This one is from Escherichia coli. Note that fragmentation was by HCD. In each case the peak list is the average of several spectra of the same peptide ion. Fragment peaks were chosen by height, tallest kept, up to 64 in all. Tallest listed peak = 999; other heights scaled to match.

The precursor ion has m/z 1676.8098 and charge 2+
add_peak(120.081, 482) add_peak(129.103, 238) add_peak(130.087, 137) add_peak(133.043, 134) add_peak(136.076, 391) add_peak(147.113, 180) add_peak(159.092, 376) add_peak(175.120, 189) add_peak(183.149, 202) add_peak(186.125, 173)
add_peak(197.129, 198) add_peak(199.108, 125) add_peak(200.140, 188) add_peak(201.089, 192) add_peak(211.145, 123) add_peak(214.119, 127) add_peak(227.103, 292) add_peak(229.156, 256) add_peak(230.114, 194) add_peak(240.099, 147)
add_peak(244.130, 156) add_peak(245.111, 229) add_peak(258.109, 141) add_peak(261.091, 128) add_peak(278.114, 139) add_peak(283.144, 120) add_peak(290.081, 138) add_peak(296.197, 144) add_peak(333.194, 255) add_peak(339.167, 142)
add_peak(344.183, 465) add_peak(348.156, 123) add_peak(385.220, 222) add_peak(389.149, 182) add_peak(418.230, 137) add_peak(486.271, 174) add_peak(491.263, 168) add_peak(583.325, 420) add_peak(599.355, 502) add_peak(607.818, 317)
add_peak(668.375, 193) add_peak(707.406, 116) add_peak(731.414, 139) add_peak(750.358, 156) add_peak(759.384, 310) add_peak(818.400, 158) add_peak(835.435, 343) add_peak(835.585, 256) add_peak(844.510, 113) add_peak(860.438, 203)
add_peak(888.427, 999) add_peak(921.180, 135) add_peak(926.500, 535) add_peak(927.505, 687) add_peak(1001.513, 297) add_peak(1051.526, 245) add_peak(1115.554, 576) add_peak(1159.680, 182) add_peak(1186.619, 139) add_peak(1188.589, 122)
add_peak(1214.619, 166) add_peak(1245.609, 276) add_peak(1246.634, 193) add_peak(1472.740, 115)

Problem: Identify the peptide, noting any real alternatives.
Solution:
  RLDTLC(cam)ELNVM(ox)EQVYNLGHSTIMQSAWK: high, 99%

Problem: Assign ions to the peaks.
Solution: y1 147.113 | y2 333.194 | y4 491.263 | y6 750.358 | y9 1051.526 | y10 1188.589 | y11 1245.609 | y13 1472.740 | y14++ 818.400 | b3 385.220 | b4 486.271 | b5 599.355 | b6 759.384 | b7 888.427 | b8 1001.513 | b9 1115.554 | b10 1214.619 | y1-H2O 129.103 | y1-NH3 130.087 | a7 860.438 | a10 1186.619 | immonium C(cam) 133.043 | immonium Y 136.076 | immonium W 159.092

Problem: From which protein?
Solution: Carbonic anhydrase 2 (can, P61517), residues 142 to 169.

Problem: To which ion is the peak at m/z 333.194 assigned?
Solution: The peak at m/z 333.194 is assigned to y2, which represents the last 2 residues (WK), charge 1+.

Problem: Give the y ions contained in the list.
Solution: y1, y2, y4, y6, y9, y10, y11, y13 and y14.